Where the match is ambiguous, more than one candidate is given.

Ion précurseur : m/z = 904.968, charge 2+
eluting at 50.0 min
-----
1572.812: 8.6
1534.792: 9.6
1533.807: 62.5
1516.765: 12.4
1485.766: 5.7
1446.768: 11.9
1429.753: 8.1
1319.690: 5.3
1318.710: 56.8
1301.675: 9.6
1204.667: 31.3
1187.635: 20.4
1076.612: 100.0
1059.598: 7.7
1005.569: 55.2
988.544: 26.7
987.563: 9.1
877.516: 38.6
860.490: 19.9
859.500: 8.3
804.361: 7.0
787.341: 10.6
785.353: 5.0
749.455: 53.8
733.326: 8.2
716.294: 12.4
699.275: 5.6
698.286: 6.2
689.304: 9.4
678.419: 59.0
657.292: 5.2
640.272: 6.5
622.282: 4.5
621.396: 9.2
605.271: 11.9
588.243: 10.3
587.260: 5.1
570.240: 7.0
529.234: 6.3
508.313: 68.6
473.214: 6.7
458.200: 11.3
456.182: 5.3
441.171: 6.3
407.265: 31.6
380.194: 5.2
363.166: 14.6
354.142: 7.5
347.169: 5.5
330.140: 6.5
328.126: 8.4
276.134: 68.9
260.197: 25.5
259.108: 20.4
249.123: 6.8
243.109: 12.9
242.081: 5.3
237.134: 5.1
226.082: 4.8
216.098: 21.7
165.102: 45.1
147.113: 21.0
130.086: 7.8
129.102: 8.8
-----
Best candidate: FQSQNQAQQAGITFLK
Conf.: 99%
Elemental formula: C80H125N23O25 | Calculated monoisotopic mass: 1807.9217 Da | Intensity explained: 84% | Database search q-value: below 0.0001 | Precursor neutral mass: 1807.921 Da | Termini: one end was not made by the enzyme | Order not fixed by the main ion series: F1-Q2
Fragment matches: 1076.612 y10 | 276.134 b2 | 508.313 y4 | 1533.807 y14 | 678.419 y6 | 1318.710 y12 | 1005.569 y9 | 749.455 y7 | 877.516 y8 | 407.265 y3 | 1204.667 y11 | 988.544 y9-NH3 | 260.197 y2 | 216.098 internal QS | 147.113 y1 | 1187.635 y11-NH3 | 259.108 b2-NH3 | 860.490 y8-NH3 | 363.166 b3 | 243.109 internal QN | 1516.765 y14-NH3 | 716.294 b6-NH3 | 605.271 b5 | 1446.768 y13 | 458.200 internal QSQN | 787.341 b7-NH3 | 588.243 b5-NH3 | 1301.675 y12-NH3 | 621.396 y5 | 987.563 y9-H2O | 129.102 y1-H2O | 859.500 y8-H2O | 733.326 b6 | 1429.753 y13-NH3 | 130.086 y1-NH3 | 804.361 b7 | 249.123 internal TF | 473.214 b4-H2O | 330.140 internal SQN | 587.260 b5-H2O

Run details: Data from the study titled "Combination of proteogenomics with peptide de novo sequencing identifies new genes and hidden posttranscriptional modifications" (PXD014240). The sample was obtained from Sordaria macrospora. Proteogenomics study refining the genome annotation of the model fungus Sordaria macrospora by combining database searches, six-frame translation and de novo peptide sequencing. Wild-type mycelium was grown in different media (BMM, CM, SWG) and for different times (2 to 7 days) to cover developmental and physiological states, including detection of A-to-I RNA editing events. Conditions of this sample: strain: R19027 (wild type); genotype: wild type; genome: PRJNA391581; material: mycelium; time: 7 days; medium: BMM liquid medium; method: trypsin digestion, pH 8. The proteins had been digested by trypsin.